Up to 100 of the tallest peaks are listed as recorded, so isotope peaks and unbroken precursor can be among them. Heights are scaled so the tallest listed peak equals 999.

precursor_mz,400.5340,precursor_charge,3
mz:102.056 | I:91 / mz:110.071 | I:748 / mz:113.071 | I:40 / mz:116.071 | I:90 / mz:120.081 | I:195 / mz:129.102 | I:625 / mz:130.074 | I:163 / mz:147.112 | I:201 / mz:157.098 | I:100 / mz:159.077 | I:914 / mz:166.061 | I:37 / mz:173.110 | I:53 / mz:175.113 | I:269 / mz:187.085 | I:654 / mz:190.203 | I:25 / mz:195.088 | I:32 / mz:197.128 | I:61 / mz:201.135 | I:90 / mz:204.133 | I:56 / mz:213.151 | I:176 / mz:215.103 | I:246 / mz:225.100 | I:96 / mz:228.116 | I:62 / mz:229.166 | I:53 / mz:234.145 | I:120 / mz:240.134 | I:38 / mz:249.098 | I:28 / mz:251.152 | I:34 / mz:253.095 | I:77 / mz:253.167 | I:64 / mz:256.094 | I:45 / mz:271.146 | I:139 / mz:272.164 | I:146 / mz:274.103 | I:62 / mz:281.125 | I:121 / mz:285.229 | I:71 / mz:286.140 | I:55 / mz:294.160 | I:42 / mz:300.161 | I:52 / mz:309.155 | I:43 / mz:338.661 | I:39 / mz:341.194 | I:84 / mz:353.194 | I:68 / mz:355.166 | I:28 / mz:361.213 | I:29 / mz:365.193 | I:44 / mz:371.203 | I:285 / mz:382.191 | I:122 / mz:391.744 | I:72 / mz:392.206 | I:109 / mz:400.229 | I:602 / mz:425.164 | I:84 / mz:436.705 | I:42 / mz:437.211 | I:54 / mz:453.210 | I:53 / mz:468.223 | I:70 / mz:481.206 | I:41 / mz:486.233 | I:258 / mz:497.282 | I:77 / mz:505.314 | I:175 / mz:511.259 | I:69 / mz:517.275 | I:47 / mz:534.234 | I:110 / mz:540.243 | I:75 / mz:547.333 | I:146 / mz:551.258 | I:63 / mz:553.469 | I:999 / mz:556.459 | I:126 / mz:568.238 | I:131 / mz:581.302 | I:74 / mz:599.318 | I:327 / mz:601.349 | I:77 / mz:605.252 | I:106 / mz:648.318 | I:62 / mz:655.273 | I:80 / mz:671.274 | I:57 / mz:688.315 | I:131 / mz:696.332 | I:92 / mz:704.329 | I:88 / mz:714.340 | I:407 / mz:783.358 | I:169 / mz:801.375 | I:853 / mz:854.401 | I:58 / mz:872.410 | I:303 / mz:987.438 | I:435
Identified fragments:
y1 +K: 147.112
y2 +S: 234.145
y3 +H: 371.203
y4 +D: 486.233
y5 +L: 599.318
y5(2+): 300.161
y6 +D: 714.340
y7 +S: 801.375
y8 +A: 872.410
y8(2+): 436.705
y9 +D: 987.438
y1-H2O: 129.102
y3-H2O: 353.194
y4-H2O: 468.223
y5-H2O: 581.302
y6-H2O: 696.332
y7-H2O: 783.358
y8-H2O: 854.401
internal DAS-H2O: 256.094
internal DAS: 274.103
internal VDA: 286.140
internal LDHS: 453.210
internal DLDH: 481.206
imm. H: 110.071
Suggested sequence: IVDASDLDHSK, high, 99%
Elemental formula: C50H82N14O20
Error: -2.3 ppm
Explained intensity: 40%
Cleavages seen: 9 of 10
Neutral mass: 1198.580 Da

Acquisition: Enzyme used for proteolysis: trypsin.